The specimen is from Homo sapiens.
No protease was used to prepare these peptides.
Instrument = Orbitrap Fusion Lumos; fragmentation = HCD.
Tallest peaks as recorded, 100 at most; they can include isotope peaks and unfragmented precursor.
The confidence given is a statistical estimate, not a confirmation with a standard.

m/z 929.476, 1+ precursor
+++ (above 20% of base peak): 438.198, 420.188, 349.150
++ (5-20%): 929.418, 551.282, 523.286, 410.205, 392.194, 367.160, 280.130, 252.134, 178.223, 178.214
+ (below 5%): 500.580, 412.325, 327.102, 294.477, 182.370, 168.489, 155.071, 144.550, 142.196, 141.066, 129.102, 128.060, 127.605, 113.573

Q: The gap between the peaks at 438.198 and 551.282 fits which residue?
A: For a gap of 113.084, the match is leucine or isoleucine (L/I), with residue mass 113.084.

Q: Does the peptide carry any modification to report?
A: Reportable modification: yes; cyclisation to pyroglutamate on the N-terminus.

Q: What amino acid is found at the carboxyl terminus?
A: Phenylalanine (F)

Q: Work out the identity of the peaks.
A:
252.134 → a3
280.130 → b3
349.150 → b4-18
367.160 → b4
410.205 → a5
420.188 → b5-18
438.198 → b5
523.286 → a6
551.282 → b6

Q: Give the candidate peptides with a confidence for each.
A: (pyro)-QPASAIVNF [almost certain, 99%]